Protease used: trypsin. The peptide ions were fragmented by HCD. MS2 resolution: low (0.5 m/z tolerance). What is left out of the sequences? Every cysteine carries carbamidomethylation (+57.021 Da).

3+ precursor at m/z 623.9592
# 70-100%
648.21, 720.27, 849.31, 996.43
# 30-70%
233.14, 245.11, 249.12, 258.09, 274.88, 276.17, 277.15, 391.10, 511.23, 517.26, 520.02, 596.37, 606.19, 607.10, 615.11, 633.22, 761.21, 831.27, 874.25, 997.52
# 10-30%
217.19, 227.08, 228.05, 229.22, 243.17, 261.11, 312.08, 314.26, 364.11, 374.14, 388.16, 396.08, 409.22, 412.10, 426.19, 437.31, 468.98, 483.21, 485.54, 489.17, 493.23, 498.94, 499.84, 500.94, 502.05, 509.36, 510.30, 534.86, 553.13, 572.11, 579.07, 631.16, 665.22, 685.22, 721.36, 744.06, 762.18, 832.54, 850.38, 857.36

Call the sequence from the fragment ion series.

Precursor record: m/z 623.9592 | charge 3+ | neutral mass 1868.856 Da.

y ladder, read from the C-terminal end, beginning with water plus a proton (19.018):
y2 276.17: +257.15 = a gap that could be A + W, or C(+57.02) + P, or E + K/Q, or R + T
y3 391.10: +114.93 = D
y4 520.02: +128.92 = E
y5 633.22: +113.20 = L/I
y6 720.27: +87.05 = S
y7 849.31: +129.04 = E
y8 996.43: +147.12 = F
MH+ minus the last y ion: 873.43 = a stretch of undetermined residues

b ions read from the N-terminal end; the starting point is a proton (1.007):
b2 274.88: +273.87 = a gap that could be C(+57.02) + N, or H + H
b3 388.16: +113.28 = L/I
b4 517.26: +129.10 = E
b5 648.21: +130.95 = M
b6 761.21: +113.00 = L/I
b7 874.25: +113.04 = L/I

Sequence with mass gaps: <273.87>LEMLLFESLED<257.15>. Read L as L or I.

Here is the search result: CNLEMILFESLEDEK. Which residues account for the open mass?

C[Carbamidomethyl]N weighs 274.074, for the gap of 273.87.
EK weighs 257.138, for the gap of 257.15.
The whole peptide comes to 1868.854 Da, against 1868.856 measured.

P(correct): 99%
Marked peaks:
m/z 274.88: b2
m/z 276.17: y2
m/z 388.16: b3
m/z 391.10: y3
m/z 489.17: a4
m/z 498.94: y8 2+
m/z 511.23: b8 2+
m/z 517.26: b4
m/z 520.02: y4
m/z 631.16: b5-NH3
m/z 633.22: y5
m/z 648.21: b5
m/z 720.27: y6
m/z 721.36: y6 iso1
m/z 761.21: b6
m/z 762.18: b6 iso1
m/z 849.31: y7
m/z 850.38: y7 iso1
m/z 874.25: b7
m/z 996.43: y8
m/z 997.52: y8 iso1